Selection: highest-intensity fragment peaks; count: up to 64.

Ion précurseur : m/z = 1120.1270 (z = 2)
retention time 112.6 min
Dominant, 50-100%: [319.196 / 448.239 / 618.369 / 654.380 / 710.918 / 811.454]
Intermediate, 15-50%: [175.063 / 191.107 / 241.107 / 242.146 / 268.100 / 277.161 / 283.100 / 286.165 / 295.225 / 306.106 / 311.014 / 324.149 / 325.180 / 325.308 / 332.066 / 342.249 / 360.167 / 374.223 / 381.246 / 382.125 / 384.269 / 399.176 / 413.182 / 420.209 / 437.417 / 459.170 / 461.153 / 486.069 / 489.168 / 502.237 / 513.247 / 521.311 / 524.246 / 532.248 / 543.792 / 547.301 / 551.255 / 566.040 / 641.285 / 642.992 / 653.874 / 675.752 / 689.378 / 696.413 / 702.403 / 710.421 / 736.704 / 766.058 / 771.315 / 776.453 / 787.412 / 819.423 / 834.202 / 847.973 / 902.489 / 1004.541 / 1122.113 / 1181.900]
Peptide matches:
* KVRPELVANLDALMAAVETAK, high
Elemental formula: C98H171N27O30S
Calculated mass: 2238.2406 Da
Precursor mass error: -0.5 ppm
Backbone bonds with an ion: 9 of 20
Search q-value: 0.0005
Order taken from the database: K1-R3, P4-D11, T19-K21
Ion assignments: 319.196 y3; 384.269 b3; 448.239 y4; 547.301 y5; 653.874 b12++; 689.378 y7; 710.421 b13++; 811.454 b15++; 1004.541 y10

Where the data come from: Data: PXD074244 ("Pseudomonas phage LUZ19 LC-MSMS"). The analysed material came from Pseudomonas phage LUZ19. Enzyme: trypsin. The peptides were measured on impact II.